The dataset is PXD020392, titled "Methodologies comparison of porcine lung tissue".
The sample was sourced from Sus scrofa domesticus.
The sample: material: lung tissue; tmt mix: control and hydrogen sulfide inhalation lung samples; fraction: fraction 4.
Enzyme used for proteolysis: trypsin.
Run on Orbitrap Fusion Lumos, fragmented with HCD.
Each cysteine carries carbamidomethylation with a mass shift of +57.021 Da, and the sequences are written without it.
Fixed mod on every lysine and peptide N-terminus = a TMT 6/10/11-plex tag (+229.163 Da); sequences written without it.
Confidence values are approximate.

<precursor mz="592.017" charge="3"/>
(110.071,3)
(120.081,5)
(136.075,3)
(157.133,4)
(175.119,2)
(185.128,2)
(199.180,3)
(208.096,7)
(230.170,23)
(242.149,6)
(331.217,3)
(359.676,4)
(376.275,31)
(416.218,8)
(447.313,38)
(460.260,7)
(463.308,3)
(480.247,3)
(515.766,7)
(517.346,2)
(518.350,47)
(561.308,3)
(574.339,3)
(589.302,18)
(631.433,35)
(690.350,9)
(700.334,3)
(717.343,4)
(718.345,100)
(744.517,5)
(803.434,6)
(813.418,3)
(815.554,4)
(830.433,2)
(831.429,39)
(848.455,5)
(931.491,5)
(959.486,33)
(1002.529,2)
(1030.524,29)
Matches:
1. TEEELQAILAAK (confidence 0.99)
Elemental formula: C73[13C]8H138N16[15N]2O25
Explained intensity: 88%
Bonds covered: 11 of 11
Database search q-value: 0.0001
Residues whose order the peaks leave open: none
Peaks accounted for:
- 157.133: internal-AI-CO
- 185.128: internal-AI
- 230.170: whole tag
- 242.149: internal-LQ
- 331.217: b(1)
- 376.275: y(1)
- 447.313: y(2)
- 460.260: b(2)
- 518.350: y(3)
- 561.308: a(3)
- 589.302: b(3)
- 631.433: y(4)
- 690.350: a(4)
- 700.334: b(4)-H2O
- 718.345: b(4)
- 744.517: y(5)
- 803.434: a(5)
- 813.418: b(5)-H2O
- 815.554: y(6)
- 831.429: b(5)
- 931.491: a(6)
- 959.486: b(6)
- 1002.529: a(7)
- 1030.524: b(7)